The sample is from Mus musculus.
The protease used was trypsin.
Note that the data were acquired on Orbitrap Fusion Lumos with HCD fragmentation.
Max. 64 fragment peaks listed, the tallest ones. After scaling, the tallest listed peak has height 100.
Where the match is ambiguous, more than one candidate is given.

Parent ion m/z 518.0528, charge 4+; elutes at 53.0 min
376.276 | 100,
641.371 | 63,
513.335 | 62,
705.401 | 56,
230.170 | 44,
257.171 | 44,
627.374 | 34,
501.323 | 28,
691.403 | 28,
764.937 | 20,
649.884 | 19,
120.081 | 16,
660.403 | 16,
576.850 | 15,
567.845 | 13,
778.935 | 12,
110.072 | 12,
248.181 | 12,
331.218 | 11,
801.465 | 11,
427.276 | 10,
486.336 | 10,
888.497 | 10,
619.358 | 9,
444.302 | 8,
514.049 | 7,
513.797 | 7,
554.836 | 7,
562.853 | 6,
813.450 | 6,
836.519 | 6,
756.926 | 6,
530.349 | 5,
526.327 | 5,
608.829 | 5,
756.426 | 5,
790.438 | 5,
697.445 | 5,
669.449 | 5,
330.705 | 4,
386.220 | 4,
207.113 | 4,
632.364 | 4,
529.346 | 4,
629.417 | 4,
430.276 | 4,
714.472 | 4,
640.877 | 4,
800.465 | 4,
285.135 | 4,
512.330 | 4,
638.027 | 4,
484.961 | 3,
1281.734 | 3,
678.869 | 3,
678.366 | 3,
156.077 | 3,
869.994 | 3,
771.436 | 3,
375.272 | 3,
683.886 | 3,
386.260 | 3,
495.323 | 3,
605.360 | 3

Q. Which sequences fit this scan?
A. (+229.16)-TLGPVRPTTEQFHK(+229.16) - 0.99

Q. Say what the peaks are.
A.
110.072 → immonium H
120.081 → immonium F
230.170 → tag ion
257.171 → y2++
285.135 → internal FH
330.705 → y3++
331.218 → b1
376.276 → y1
386.220 → y4-NH3++
427.276 → b6++
444.302 → b2
495.323 → y2-H2O
501.323 → b3
513.335 → y2
513.797 → parent-NH3++++
514.049 → parent-NH3++++ 13C
526.327 → b8++
567.845 → b9-H2O++
576.850 → b9++
608.829 → y8++
632.364 → b10-H2O++
641.371 → b10++
660.403 → y3
669.449 → a5
678.366 → y9-NH3++
678.869 → y9-NH3++ 13C
697.445 → b5
705.401 → b11++
771.436 → y4-NH3
778.935 → b12++
813.450 → y12++
836.519 → b6-NH3
869.994 → y13++
1281.734 → b10

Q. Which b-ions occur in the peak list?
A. b1, b2, b3, b5, b6, b8, b9, b10, b11 and b12.

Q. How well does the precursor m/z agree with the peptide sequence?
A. The error is -0.7 ppm, given a calculated m/z of 518.0532.

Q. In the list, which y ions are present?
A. y1, y2, y3, y8, y12 and y13.